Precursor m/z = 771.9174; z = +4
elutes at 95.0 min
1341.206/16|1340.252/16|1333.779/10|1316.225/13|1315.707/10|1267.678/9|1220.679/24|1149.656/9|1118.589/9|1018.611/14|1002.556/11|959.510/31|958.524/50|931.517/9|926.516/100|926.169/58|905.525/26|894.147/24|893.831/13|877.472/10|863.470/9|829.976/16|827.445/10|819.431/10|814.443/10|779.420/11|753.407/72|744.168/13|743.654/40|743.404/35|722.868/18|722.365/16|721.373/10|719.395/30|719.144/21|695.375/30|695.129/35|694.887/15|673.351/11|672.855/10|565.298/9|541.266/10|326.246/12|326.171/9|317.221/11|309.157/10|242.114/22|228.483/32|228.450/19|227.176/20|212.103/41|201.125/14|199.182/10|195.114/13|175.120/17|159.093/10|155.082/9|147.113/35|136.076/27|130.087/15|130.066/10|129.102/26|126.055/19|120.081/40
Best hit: GGPPPPNWRQPELPEVIAMLGFRLDAVK (0.90)
Mods: none
Theoretical neutral mass: 3083.6379 Da
Matched intensity: 39%
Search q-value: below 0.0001
Source protein: Catenin delta-1 (CTNND1, O60716)
Protein positions: 356-383
Protein's organism: Homo sapiens
Fragment ions: 147.113 y1; 317.221 y3; 905.525 y8; 1018.611 y9; 1149.656 y10; 1220.679 y11; 1333.779 y12; 829.976 y15++; 1340.252 y23++; 893.831 y23+++; 926.169 y24+++; 958.524 y25+++; 719.144 y25++++; 212.103 b3; 309.157 b4; 129.102 y1-H2O; 130.087 y1-NH3; 959.510 b18-H2O++; 326.171 internal PEV; 120.081 F immonium; 159.093 W immonium; 719.395 y25++++ iso1

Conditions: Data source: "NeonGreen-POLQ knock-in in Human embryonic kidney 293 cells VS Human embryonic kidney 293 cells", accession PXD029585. Species of origin: Homo sapiens. Recorded for this sample: strain: HEK-293T; material: nuclear extract; extract: mNeonGreen-Trap immunoprecipitation. Proteolysis was carried out with trypsin. The peptide ions were fragmented by HCD; the mass spectrometer was Orbitrap Exploris 480.